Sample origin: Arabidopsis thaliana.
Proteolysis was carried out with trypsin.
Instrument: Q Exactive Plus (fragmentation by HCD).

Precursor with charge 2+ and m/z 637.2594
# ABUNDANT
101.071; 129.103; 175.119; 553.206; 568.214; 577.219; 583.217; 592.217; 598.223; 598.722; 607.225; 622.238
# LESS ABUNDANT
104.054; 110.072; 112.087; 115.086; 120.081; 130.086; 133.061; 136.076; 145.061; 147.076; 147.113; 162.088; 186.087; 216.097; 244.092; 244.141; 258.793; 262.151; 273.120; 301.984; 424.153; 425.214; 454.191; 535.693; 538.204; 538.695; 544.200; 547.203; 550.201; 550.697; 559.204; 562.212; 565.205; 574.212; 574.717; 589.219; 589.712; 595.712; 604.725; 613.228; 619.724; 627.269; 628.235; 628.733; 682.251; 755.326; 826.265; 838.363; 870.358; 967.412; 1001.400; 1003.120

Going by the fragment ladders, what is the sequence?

The precursor's neutral mass is 1272.504 Da, given m/z 637.2594 and charge 2+.

The y series goes from the C-terminus, and its starting value is water plus a proton (19.018):
y1 175.119: +156.101 = R
y2 262.151: +87.032 = S
y3 425.214: +163.063 = Y
y5 627.269: +202.055 = a gap that could be D + S
y6 755.326: +128.057 = Q
y7 870.358: +115.032 = D
y8 1001.400: +131.042 = M
From the final y ion to the full peptide (MH+): 272.11 = a gap that this step does not resolve

b ions read from the N-terminal end; the starting point is a proton (1.007):
b2 145.061: +144.054 = a gap that could be G + S
b3 273.120: +128.059 = Q

Reading, N- to C-terminus: [144.054 Da]QMDQ[202.055 Da]YSR (unresolved stretches are given as masses).

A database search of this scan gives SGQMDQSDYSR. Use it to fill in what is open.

The gap of 144.054 is SG, calculated 144.053.
The gap of 202.055 is SD, calculated 202.059.
Its calculated mass is 1272.504 Da, and the precursor gives 1272.504.

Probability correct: 99%
Annotation:
mz,ion
175.119,y1
262.151,y2
425.214,y3
627.269,y5
755.326,y6
870.358,y7
1001.400,y8
145.061,b2
273.120,b3
244.141,y2-H2O
101.071,immonium Q
104.054,immonium M
112.087,immonium R-NH3
136.076,immonium Y